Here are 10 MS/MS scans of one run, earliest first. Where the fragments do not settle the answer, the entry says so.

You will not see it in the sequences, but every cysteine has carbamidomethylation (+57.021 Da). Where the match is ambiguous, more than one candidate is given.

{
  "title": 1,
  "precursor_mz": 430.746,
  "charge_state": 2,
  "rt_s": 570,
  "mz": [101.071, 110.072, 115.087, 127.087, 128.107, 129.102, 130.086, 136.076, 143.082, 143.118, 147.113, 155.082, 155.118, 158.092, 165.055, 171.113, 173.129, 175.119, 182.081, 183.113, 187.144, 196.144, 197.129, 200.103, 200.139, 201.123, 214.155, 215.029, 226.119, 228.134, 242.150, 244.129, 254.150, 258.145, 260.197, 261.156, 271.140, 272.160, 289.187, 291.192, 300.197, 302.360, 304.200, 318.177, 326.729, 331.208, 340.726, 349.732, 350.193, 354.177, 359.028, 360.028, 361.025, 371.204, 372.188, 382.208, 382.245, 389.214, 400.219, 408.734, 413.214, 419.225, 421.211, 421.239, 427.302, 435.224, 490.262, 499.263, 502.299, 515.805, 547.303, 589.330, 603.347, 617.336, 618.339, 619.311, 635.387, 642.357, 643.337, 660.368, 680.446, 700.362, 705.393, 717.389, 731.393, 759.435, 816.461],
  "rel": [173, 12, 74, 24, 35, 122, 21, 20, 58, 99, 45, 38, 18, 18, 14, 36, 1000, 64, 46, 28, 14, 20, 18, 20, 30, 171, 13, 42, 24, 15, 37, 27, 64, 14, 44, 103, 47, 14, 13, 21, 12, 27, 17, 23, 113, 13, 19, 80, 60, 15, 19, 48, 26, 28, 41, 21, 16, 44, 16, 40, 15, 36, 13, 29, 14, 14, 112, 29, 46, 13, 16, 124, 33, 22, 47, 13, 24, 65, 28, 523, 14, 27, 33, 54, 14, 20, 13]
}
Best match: TVGTLQNK, probability 99%
Mods: none; Theoretical neutral mass: 859.4763 Da; Cleavages seen: 7 of 7; Protein's organism: Legionella pneumophila; Neutral mass: 859.477 Da
Assigned peaks: 147.113 is y1 +K, 261.156 is y2 +N, 389.214 is y3 +Q, 502.299 is y4 +L, 603.347 is y5 +T, 660.368 is y6 +G, 759.435 is y7 +V, 201.123 is b2 +TV, 258.145 is b3 +G, 129.102 is y1-H2O, 130.086 is y1-NH3, 244.129 is y2-NH3, 371.204 is y3-H2O, 372.188 is y3-NH3, 642.357 is y6-H2O, 643.337 is y6-NH3, 183.113 is b2-H2O, 173.129 is a2, 214.155 is internal-LQ-CO, 242.150 is internal-LQ, 254.150 is internal-GTL-H2O, 272.160 is internal-GTL, 400.219 is internal-GTLQ, 101.071 is Imm-Q

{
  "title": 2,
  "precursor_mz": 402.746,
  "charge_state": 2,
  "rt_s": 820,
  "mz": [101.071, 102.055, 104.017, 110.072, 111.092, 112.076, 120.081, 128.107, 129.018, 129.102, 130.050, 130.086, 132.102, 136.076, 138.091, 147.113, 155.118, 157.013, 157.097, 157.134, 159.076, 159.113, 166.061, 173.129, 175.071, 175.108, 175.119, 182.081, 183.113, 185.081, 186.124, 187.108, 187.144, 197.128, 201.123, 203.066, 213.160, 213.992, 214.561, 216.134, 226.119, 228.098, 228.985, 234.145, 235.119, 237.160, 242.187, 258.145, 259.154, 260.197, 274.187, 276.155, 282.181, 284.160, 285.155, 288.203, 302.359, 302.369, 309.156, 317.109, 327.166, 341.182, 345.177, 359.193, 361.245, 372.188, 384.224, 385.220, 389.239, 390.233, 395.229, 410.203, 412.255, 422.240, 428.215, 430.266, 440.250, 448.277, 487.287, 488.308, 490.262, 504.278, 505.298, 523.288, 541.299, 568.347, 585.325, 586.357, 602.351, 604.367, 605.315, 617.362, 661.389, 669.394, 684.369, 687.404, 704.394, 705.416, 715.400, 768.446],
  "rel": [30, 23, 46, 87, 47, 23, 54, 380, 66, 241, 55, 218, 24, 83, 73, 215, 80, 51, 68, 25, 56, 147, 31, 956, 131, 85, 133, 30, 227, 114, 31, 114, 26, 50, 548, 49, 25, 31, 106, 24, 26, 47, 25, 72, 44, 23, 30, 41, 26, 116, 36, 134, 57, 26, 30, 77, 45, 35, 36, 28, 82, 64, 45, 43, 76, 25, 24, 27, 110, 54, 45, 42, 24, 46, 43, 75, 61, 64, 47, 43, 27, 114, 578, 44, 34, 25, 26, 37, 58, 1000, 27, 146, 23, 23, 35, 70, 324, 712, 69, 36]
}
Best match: VTVGSTIK, probability 99%
Mods: none; Theoretical neutral mass: 803.4753 Da; Cleavages seen: 7 of 7; Neutral mass: 803.477 Da
Assigned peaks: 147.113 is y1 +K, 260.197 is y2 +I, 361.245 is y3 +T, 448.277 is y4 +S, 505.298 is y5 +G, 604.367 is y6 +V, 705.416 is y7 +T, 201.123 is b2 +VT, 129.102 is y1-H2O, 130.086 is y1-NH3, 242.187 is y2-H2O, 430.266 is y4-H2O, 487.287 is y5-H2O, 586.357 is y6-H2O, 687.404 is y7-H2O, 183.113 is b2-H2O, 282.181 is b3-H2O, 173.129 is a2, 157.097 is internal-VG, 258.145 is internal-TVG, 345.177 is internal-TVGS, 359.193 is internal-GSTI

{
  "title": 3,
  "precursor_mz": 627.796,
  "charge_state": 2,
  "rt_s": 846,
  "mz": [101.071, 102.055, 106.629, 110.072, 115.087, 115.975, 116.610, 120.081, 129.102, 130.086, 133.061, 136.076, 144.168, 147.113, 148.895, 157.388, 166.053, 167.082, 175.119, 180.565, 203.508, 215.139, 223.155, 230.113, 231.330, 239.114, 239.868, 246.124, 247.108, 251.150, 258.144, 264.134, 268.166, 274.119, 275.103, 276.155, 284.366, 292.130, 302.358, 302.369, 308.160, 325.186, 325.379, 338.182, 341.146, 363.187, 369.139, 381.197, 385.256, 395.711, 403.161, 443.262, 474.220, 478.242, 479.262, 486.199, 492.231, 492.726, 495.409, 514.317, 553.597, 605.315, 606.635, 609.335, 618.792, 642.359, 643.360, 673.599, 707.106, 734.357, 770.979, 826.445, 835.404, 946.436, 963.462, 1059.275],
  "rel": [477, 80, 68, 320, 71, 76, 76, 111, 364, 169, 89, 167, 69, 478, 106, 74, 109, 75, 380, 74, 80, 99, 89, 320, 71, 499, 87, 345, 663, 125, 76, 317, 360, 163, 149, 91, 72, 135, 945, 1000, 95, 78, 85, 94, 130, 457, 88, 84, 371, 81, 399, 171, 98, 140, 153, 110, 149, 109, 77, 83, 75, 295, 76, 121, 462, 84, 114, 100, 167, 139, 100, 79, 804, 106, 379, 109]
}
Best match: QYQTEIESEK, probability 99%
Mods: none; Theoretical neutral mass: 1253.5776 Da; Cleavages seen: 8 of 9; Neutral mass: 1253.577 Da
Assigned peaks: 147.113 is y1 +K, 276.155 is y2 +E, 363.187 is y3 +S, 492.231 is y4 +E, 605.315 is y5 +I, 734.357 is y6 +E, 835.404 is y7 +T, 963.462 is y8 +Q, 292.130 is b2 +QY, 129.102 is y1-H2O, 130.086 is y1-NH3, 258.144 is y2-H2O, 474.220 is y4-H2O, 946.436 is y8-NH3, 274.119 is b2-H2O, 275.103 is b2-NH3, 403.161 is b3-NH3, 101.071 is a1, 264.134 is a2, 618.792 is precursor-H2O 2+, 102.055 is Imm-E, 136.076 is Imm-Y

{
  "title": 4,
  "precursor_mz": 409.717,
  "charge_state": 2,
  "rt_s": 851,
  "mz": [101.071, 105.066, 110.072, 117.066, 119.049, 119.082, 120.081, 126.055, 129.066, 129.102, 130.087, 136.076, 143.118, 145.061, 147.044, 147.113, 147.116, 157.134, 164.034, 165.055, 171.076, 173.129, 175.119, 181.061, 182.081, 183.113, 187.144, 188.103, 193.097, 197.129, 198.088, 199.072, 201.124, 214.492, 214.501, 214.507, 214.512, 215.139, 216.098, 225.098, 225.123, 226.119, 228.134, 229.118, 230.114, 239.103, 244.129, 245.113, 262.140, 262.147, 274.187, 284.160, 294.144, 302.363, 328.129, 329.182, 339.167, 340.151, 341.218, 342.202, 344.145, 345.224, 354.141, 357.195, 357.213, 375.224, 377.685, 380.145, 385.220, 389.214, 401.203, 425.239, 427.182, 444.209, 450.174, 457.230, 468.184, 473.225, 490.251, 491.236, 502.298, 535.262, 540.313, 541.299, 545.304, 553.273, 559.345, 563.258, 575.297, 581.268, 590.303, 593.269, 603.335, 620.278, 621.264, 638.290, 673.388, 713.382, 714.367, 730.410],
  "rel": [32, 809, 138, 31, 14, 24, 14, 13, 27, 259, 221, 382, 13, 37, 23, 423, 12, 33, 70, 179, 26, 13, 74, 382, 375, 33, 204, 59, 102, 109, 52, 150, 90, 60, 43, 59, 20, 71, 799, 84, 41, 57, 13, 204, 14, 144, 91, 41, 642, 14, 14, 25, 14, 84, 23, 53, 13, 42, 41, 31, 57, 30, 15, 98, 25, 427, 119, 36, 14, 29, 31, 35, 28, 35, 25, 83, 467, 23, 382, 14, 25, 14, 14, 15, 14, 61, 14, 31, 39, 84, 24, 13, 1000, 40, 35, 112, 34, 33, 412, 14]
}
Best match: SQLDIDK, probability 85%
Mods: none; Theoretical neutral mass: 817.4181 Da; Cleavages seen: 5 of 6; Neutral mass: 817.419 Da
Assigned peaks: 147.113 is y1 +K, 262.140 is y2 +D, 375.224 is y3 +I, 490.251 is y4 +D, 603.335 is y5 +L, 216.098 is b2 +SQ, 329.182 is b3 +L, 444.209 is b4 +D, 129.102 is y1-H2O, 130.087 is y1-NH3, 244.129 is y2-H2O, 245.113 is y2-NH3, 357.213 is y3-H2O, 473.225 is y4-NH3, 713.382 is y6-H2O, 714.367 is y6-NH3, 357.195 is y6-H2O 2+, 198.088 is b2-H2O, 199.072 is b2-NH3, 427.182 is b4-NH3, 188.103 is a2, 401.203 is precursor-NH3 2+, 201.124 is internal-LD-CO, 229.118 is internal-LD, 342.202 is internal-LDI, 344.145 is internal-DID, 457.230 is internal-LDID, 101.071 is Imm-Q

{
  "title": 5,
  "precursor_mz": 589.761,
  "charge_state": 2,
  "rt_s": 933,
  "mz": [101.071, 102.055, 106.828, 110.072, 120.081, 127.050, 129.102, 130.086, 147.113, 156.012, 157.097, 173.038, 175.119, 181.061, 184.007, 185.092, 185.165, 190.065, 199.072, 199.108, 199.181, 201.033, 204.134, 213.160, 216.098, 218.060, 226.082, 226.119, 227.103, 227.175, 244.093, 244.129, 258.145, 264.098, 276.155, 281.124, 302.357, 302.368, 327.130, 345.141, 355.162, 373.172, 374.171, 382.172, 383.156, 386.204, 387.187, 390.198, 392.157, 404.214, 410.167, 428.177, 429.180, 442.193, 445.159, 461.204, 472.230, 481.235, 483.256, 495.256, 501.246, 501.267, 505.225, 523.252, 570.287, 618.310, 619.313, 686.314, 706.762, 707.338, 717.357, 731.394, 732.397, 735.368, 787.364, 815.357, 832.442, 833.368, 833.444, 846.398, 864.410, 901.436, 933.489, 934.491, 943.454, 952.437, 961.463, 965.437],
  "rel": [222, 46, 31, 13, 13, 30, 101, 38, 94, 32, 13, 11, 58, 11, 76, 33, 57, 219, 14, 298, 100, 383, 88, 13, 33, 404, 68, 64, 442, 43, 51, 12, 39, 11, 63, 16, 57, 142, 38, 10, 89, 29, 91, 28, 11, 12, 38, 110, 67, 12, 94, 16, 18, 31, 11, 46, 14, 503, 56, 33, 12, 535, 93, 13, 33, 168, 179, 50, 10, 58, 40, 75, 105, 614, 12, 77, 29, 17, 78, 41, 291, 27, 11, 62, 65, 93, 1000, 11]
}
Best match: GCPEFSPQEK, probability 99%
Mods: only the fixed ones; Theoretical neutral mass: 1177.5074 Da; Cleavages seen: 7 of 9; Protein's organism: Legionella pneumophila; Neutral mass: 1177.507 Da
Assigned peaks: 147.113 is y1 +K, 276.155 is y2 +E, 404.214 is y3 +Q, 501.267 is y4 +P, 735.368 is y6 +FS, 864.410 is y7 +E, 961.463 is y8 +P, 481.235 is y8 2+, 218.060 is b2 +GC, 129.102 is y1-H2O, 130.086 is y1-NH3, 258.145 is y2-H2O, 386.204 is y3-H2O, 387.187 is y3-NH3, 483.256 is y4-H2O, 570.287 is y5-H2O, 717.357 is y6-H2O, 846.398 is y7-H2O, 943.454 is y8-H2O, 472.230 is y8-H2O 2+, 190.065 is a2, 157.097 is internal-SP-CO, 185.092 is internal-SP, 199.108 is internal-PE-CO, 226.119 is internal-PQ, 227.103 is internal-PE, 355.162 is internal-PQE, 374.171 is internal-PEF, 442.193 is internal-SPQE, 461.204 is internal-PEFS, 686.314 is internal-PEFSPQ, 101.071 is Imm-Q, 102.055 is Imm-E, 120.081 is Imm-F

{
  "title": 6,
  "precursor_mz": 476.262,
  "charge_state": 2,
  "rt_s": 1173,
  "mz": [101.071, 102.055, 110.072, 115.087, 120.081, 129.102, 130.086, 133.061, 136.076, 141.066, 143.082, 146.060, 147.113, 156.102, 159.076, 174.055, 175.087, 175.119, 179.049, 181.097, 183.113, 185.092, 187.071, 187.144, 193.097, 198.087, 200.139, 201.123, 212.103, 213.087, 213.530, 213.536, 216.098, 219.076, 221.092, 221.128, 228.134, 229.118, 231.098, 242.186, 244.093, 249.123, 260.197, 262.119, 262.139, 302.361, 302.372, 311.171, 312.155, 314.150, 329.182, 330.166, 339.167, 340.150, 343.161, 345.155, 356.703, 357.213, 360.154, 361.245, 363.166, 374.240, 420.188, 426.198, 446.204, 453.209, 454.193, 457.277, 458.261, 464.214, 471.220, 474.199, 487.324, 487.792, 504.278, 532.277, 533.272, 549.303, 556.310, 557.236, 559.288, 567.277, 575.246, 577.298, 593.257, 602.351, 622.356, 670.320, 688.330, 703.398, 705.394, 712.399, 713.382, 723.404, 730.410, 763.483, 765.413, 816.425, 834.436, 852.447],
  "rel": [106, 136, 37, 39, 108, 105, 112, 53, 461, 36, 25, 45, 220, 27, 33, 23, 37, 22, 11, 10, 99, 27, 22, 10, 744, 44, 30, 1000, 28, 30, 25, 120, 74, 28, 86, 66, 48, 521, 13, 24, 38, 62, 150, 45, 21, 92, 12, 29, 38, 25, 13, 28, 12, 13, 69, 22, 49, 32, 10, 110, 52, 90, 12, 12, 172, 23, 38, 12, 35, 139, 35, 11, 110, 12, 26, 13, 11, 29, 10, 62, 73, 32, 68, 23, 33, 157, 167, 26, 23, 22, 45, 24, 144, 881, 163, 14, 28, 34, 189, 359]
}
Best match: VETFNTIK, probability 90%
Mods: none; Theoretical neutral mass: 950.5073 Da; Cleavages seen: 6 of 7; Protein's organism: Legionella pneumophila; Neutral mass: 950.509 Da
Assigned peaks: 147.113 is y1 +K, 260.197 is y2 +I, 361.245 is y3 +T, 622.356 is y5 +FN, 723.404 is y6 +T, 852.447 is y7 +E, 229.118 is b2 +VE, 330.166 is b3 +T, 129.102 is y1-H2O, 130.086 is y1-NH3, 242.186 is y2-H2O, 457.277 is y4-H2O, 458.261 is y4-NH3, 705.394 is y6-H2O, 834.436 is y7-H2O, 312.155 is b3-H2O, 201.123 is a2, 198.087 is internal-NT-H2O, 213.087 is internal-ET-H2O, 216.098 is internal-NT, 221.128 is internal-TF-CO, 231.098 is internal-ET, 249.123 is internal-TF, 262.119 is internal-FN, 311.171 is internal-NTI-H2O, 329.182 is internal-NTI, 345.155 is internal-TFN-H2O, 363.166 is internal-TFN, 464.214 is internal-TFNT, 102.055 is Imm-E, 120.081 is Imm-F

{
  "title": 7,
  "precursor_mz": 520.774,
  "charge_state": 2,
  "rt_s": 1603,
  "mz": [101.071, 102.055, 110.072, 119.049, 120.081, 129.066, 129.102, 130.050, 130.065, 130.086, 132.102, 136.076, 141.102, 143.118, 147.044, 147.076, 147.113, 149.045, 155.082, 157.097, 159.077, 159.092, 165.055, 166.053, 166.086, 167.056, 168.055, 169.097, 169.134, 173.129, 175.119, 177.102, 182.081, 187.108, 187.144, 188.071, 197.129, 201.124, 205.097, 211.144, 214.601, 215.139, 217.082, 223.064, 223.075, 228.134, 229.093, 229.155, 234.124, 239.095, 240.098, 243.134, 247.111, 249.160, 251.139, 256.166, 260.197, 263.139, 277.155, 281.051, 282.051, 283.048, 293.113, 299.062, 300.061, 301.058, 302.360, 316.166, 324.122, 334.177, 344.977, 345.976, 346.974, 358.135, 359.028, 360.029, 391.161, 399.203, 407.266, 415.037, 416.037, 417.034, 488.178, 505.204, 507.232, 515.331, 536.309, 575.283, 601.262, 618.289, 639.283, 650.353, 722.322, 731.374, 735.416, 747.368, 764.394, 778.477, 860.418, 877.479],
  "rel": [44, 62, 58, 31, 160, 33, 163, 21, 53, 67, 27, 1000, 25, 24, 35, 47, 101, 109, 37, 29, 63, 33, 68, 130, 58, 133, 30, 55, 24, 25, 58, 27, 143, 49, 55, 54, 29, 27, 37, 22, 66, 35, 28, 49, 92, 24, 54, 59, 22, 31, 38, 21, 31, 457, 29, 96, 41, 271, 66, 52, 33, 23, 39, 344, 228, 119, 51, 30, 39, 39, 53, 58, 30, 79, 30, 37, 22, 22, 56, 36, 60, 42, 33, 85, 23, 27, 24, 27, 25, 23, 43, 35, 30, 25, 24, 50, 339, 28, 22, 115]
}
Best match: YLNNEFIK, probability 99%
Mods: none; Theoretical neutral mass: 1039.5338 Da; Cleavages seen: 7 of 7; Protein's organism: Legionella pneumophila; Neutral mass: 1039.533 Da
Assigned peaks: 147.113 is y1 +K, 260.197 is y2 +I, 407.266 is y3 +F, 536.309 is y4 +E, 650.353 is y5 +N, 764.394 is y6 +N, 877.479 is y7 +L, 277.155 is b2 +YL, 129.102 is y1-H2O, 130.086 is y1-NH3, 747.368 is y6-NH3, 249.160 is a2, 358.135 is internal-NNE, 391.161 is internal-NEF, 505.204 is internal-NNEF, 102.055 is Imm-E, 120.081 is Imm-F, 136.076 is Imm-Y

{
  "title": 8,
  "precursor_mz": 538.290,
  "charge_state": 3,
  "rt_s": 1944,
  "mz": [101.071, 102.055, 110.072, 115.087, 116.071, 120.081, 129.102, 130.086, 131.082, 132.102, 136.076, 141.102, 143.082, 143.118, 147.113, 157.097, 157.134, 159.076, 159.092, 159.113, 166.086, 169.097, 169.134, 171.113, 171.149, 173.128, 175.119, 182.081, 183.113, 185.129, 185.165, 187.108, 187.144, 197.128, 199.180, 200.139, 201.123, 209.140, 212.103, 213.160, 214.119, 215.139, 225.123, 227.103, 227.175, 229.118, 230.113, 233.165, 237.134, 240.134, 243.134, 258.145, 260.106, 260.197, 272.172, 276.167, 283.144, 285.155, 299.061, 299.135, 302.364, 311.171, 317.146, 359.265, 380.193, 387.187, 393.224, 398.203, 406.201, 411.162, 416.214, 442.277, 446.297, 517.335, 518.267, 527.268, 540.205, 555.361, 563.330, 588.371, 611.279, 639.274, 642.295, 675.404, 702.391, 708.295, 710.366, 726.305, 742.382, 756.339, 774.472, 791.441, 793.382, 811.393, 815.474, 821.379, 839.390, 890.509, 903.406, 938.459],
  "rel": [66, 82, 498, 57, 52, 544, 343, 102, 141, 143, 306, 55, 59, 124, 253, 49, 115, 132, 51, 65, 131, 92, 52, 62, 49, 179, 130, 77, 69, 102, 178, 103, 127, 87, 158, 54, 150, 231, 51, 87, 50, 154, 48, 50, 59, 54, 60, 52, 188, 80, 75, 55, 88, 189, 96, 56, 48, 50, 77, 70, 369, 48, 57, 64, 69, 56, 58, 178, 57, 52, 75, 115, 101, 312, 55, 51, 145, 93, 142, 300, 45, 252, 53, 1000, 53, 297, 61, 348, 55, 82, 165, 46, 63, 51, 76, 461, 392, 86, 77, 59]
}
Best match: SGEHEVSLVSAASVLK, probability 99%
Mods: none; Theoretical neutral mass: 1611.8468 Da; Cleavages seen: 12 of 15; Protein's organism: Legionella pneumophila; Neutral mass: 1611.848 Da
Assigned peaks: 147.113 is y1 +K, 260.197 is y2 +L, 359.265 is y3 +V, 446.297 is y4 +S, 517.335 is y5 +A, 588.371 is y6 +A, 675.404 is y7 +S, 774.472 is y8 +V, 411.162 is b4, 540.205 is b5 +E, 639.274 is b6 +V, 726.305 is b7 +S, 839.390 is b8 +L, 938.459 is b9 +V, 129.102 is y1-H2O, 130.086 is y1-NH3, 215.139 is y4-NH3 2+, 708.295 is b7-H2O, 821.379 is b8-H2O, 611.279 is a6, 811.393 is a8, 212.103 is internal-SAA-H2O, 230.113 is internal-SAA, 240.134 is internal-VSA-H2O, 258.145 is internal-VSA, 317.146 is internal-SAAS, 102.055 is Imm-E, 110.072 is Imm-H

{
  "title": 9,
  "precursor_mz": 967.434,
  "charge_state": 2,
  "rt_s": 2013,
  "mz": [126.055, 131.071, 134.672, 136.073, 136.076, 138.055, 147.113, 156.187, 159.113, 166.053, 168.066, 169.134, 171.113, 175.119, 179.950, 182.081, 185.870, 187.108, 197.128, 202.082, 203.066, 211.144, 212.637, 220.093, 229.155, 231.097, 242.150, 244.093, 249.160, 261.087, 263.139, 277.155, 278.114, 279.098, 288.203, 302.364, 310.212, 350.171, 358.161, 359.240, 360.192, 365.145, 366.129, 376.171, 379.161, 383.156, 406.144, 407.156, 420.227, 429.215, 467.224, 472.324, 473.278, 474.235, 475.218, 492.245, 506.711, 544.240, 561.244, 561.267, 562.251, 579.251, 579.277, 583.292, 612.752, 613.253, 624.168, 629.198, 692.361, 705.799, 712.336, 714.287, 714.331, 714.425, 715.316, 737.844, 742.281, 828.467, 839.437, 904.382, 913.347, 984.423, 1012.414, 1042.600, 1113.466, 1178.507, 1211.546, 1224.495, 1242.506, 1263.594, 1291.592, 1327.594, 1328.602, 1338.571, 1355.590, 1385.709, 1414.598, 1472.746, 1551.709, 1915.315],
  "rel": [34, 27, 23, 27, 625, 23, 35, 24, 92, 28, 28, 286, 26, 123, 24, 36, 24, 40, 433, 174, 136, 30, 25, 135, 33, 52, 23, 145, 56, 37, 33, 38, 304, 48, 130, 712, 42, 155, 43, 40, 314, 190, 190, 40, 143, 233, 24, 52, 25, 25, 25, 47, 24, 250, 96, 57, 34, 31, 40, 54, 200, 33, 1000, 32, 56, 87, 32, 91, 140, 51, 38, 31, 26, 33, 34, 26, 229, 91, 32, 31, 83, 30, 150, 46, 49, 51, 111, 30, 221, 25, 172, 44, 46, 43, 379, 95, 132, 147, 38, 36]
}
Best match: HDNDM[Oxidation]IGNVTELPVYNS, probability 99%
Mods: oxidation on M5; Theoretical neutral mass: 1932.8524 Da; Cleavages seen: 9 of 16; Neutral mass: 1932.853 Da
Assigned peaks: 220.093 is y2 +NS, 383.156 is y3 +Y, 579.277 is y5 +PV, 692.361 is y6 +L, 629.198 is b5, 742.281 is b6 +I, 913.347 is b8 +GN, 1012.414 is b9 +V, 506.711 is b9 2+, 1113.466 is b10 +T, 1242.506 is b11 +E, 1355.590 is b12 +L, 1551.709 is b14 +PV, 202.082 is y2-H2O, 203.066 is y2-NH3, 365.145 is y3-H2O, 366.129 is y3-NH3, 561.267 is y5-H2O, 562.251 is y5-NH3, 1178.507 is b11-CH4SO, 1224.495 is b11-H2O, 612.752 is b11-H2O 2+, 1291.592 is b12-CH4SO, 1338.571 is b12-NH3, 714.287 is a6, 984.423 is a9, 1327.594 is a12, 169.134 is internal-PV-CO, 171.113 is internal-IG, 197.128 is internal-PV, 211.144 is internal-LP, 231.097 is internal-TE, 263.139 is internal-VY, 278.114 is internal-YN, 310.212 is internal-LPV, 360.192 is internal-PVY, 473.278 is internal-LPVY, 474.235 is internal-PVYN, 136.076 is Imm-Y, 1328.602 is a12 M+1

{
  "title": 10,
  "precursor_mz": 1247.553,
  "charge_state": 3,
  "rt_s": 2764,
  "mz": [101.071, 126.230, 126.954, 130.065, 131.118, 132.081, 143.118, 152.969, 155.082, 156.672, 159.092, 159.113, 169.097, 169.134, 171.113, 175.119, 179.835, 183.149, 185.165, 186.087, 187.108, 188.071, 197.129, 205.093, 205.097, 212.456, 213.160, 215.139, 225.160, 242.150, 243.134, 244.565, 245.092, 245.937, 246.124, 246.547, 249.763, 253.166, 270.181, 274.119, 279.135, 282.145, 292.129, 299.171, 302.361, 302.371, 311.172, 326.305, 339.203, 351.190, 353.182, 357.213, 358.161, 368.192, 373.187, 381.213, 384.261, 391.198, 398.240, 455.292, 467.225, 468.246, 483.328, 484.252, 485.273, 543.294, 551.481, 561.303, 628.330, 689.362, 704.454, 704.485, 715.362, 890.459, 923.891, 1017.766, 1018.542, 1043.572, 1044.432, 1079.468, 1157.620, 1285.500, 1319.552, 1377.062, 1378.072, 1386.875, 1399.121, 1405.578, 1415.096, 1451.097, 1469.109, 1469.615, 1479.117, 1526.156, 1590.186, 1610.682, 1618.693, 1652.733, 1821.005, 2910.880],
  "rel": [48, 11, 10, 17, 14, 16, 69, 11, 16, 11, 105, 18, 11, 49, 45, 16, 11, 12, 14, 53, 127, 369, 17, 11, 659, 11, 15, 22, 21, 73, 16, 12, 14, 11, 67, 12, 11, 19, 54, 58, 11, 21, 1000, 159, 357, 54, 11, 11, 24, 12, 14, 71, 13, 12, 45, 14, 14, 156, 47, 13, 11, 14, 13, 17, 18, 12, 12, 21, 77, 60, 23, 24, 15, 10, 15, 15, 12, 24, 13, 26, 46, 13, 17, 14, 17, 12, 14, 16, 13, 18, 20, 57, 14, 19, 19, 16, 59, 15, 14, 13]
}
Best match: no confident match
Neutral mass: 3739.637 Da

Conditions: Organism: Legionella pneumophila. The study asks how transmembrane-domain effectors of Legionella pneumophila are secreted by the type IVb (Dot/Icm) secretion system. Bacterial crude membranes were separated on a sucrose density gradient into 12 fractions, and fractions were analysed by in-gel digestion and LC-MS/MS to profile effector localisation. Some inner membrane samples were urea-extracted before analysis. Digestion: trypsin. Data were collected with HCD fragmentation on Q Exactive.